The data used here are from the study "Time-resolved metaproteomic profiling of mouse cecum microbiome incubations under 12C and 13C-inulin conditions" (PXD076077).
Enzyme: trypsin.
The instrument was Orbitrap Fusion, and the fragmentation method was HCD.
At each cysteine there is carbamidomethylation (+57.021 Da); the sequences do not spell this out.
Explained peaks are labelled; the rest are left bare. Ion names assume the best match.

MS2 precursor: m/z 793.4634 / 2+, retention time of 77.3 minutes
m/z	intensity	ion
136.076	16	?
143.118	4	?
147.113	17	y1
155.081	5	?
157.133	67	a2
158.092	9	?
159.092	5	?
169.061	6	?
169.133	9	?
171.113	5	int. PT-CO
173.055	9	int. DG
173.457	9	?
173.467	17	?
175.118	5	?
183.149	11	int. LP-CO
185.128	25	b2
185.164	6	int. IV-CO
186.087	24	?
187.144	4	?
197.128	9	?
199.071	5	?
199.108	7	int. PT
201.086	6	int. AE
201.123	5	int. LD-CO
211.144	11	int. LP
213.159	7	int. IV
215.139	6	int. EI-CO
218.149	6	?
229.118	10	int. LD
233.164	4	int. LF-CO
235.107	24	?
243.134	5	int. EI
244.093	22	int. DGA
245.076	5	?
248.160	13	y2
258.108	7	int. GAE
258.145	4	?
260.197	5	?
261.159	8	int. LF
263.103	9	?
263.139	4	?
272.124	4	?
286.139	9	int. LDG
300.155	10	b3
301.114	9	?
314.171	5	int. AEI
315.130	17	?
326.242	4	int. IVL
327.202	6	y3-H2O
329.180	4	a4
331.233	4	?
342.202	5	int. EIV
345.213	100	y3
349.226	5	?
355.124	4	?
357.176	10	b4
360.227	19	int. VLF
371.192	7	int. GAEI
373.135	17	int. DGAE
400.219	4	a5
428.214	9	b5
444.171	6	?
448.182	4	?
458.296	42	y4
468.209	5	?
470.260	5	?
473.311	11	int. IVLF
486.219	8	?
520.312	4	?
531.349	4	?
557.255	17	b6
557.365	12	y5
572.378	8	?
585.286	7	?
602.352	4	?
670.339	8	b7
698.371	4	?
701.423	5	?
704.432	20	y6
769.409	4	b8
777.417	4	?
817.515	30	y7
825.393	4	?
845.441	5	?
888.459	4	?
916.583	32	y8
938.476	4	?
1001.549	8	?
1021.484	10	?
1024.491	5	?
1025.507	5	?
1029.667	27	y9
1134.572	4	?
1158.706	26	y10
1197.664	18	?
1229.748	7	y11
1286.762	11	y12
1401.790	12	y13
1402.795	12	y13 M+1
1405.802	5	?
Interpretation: ALDGAEIVLFVLPTK [0.99]
Elemental formula: C75H124N16O21
Backbone bonds with an ion: 13 of 14